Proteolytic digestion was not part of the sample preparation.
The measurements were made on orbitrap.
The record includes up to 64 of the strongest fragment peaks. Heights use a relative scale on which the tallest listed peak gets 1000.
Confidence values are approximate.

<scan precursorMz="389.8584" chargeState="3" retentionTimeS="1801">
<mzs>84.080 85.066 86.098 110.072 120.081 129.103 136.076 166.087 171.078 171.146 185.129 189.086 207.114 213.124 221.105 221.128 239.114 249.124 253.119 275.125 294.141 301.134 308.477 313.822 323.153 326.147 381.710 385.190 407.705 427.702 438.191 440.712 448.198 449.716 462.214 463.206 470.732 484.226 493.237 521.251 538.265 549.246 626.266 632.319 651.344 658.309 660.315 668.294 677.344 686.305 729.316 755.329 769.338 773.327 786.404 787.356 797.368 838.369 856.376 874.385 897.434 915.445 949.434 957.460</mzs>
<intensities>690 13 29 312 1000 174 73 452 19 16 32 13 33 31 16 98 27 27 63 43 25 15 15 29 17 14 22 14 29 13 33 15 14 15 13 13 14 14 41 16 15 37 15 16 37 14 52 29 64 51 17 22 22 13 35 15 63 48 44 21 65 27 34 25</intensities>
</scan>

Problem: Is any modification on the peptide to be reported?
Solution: The answer is no.

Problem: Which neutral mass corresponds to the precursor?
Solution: Computed: 1166.553 Da. Method: (m/z − 1.00728) × 3.

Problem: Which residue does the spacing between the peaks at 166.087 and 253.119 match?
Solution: The spacing of 87.032 matches serine (S), whose residue mass is 87.032.

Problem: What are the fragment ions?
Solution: 166.087 is y1 +F, 253.119 is y2 +S, 677.344 is b5, 407.705 is b6^2 +H, 915.445 is b7 +T, 213.124 is b2-NH3, 660.315 is b5-NH3, 797.368 is b6-NH3, 897.434 is b7-H2O, 449.716 is b7-NH3^2, 493.237 is b8-NH3^2, 171.078 is internal TS-H2O, 189.086 is internal TS, 221.105 is internal HT-H2O, 221.128 is internal TF-CO, 239.114 is internal HT, 249.124 is internal TF, 275.125 is internal HH, 326.147 is internal HTS, 438.191 is internal YHH, 448.198 is internal FYH, 463.206 is internal HHTS, 549.246 is internal TFYH, 84.080 is K-NH3 immonium, 110.072 is H immonium, 120.081 is F immonium, 136.076 is Y immonium

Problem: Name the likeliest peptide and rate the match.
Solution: KTFYHHTSF (0.95)

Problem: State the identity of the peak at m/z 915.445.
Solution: The annotation at m/z 915.445 is b7, which stands for the first 7 residues (KTFYHHT), charge 1+.

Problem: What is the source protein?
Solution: Zinc finger protein 823 (ZNF823, P16415), residues 311 to 319.

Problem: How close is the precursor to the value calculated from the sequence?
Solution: By calculation the m/z is 389.8576, which means an error of +2.1 ppm.